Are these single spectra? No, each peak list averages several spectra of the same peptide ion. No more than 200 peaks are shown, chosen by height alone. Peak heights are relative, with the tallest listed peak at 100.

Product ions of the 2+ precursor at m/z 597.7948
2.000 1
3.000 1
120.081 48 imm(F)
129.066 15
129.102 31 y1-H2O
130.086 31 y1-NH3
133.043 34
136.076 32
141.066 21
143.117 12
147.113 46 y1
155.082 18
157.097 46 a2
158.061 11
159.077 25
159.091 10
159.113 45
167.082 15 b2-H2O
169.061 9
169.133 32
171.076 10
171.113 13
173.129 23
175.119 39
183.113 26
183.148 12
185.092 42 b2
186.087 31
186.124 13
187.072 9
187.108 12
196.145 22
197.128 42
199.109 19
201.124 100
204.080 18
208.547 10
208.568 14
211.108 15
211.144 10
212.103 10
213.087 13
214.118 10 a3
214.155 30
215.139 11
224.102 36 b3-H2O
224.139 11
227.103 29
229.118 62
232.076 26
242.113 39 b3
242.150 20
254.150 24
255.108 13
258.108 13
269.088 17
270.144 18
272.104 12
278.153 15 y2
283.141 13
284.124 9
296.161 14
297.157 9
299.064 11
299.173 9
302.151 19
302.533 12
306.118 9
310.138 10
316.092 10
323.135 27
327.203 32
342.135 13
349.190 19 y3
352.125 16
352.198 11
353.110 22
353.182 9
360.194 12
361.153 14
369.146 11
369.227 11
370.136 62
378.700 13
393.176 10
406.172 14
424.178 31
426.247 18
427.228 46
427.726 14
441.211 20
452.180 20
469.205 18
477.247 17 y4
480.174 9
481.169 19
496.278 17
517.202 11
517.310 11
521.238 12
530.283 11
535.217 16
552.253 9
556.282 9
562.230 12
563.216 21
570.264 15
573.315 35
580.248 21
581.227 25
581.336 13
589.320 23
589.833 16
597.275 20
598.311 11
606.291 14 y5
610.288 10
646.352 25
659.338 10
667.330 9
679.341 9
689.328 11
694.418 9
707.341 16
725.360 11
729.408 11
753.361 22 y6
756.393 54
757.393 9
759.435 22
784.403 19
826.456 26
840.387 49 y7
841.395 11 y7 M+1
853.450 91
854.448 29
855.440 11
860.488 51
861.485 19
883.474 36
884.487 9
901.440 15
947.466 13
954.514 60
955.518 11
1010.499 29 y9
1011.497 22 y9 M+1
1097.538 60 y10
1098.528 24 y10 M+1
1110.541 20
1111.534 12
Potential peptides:
  PSGLSFEQAMK (99%)
Monoisotopic mass: 1193.5751 Da; Explained intensity: 20%

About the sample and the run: The sample was taken from Escherichia coli. Peptide fragmentation: HCD.